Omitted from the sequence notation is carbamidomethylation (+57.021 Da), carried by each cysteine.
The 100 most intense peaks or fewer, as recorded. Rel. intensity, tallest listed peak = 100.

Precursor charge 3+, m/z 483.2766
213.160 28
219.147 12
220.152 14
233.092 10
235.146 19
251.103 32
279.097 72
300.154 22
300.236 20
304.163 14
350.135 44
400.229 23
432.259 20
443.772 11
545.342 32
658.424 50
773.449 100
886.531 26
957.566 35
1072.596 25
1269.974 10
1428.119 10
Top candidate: IVYDALDIIKER
Posterior probability: 99%
Runners-up: none
Modifications: none
Mass error: -0.2 ppm
Matched intensity: 81%
Backbone bonds with an ion: 9 of 11
From protein: Small ribosomal subunit protein uS7 (rpsG, B1XI65)
Observed mass: 1446.808 Da
Ions assigned:
- y6, 773.449
- internal YD, 279.097
- y5, 658.424
- internal YDA, 350.135
- y8, 957.566
- internal YD-CO, 251.103
- y4, 545.342
- b2, 213.160
- y7, 886.531
- y9, 1072.596
- internal DAL, 300.154
- y3, 432.259
- y2, 304.163
- y7++, 443.772

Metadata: Organisms in this study: Synechococcus sp. and Picosynechococcus sp. PCC 7002. Recorded for this sample: strain: PCC 7002; material: cells; medium: A+ medium, 37 °C, continuous light; treatment: biotin-phenol 2.5 mM 30 min then H2O2 10 mM 1 min (APEX2 labelling); extract: streptavidin enrichment of biotinylated proteins, on-bead trypsin digest. Proteins were subjected to digestion with trypsin. Run on Q Exactive HF-X. The peak lists were processed by MaxQuant, which moves fragments of known charge to their 1+ m/z.